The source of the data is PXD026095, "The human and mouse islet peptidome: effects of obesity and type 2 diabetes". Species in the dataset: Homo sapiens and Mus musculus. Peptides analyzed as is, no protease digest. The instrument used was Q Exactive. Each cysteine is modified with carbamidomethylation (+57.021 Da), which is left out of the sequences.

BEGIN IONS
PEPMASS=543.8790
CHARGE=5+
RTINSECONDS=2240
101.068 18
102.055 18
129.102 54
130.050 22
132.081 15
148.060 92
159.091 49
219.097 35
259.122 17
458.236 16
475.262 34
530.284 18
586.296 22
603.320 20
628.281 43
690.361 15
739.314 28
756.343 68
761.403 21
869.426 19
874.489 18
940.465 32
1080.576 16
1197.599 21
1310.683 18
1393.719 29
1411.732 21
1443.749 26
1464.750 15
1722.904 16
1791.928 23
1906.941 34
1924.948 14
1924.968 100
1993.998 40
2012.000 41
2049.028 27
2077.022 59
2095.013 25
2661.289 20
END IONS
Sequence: WDMKLRHLGLGKTDASDSTQNQKS-(-0.98)
Estimated confidence: 0.90
Other candidates: n/a
Modifications: amidation on the C-terminus
Formula: C114H187N37O38S
Backbone bonds with an ion: 6 of 23
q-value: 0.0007
Taxon: Mus musculus
Order not shown by the fragments: W1-L8, G9-A15, S16-D17, N21-S24
Fragment ions:
101.068 → immonium Q
159.091 → immonium W
458.236 → y4-NH3
475.262 → y4
586.296 → y5-NH3
603.320 → y5
1080.576 → b8
1722.904 → b15
1791.928 → b16-H2O
1906.941 → b17-H2O
1924.968 → b17
1993.998 → b18-H2O
2012.000 → b18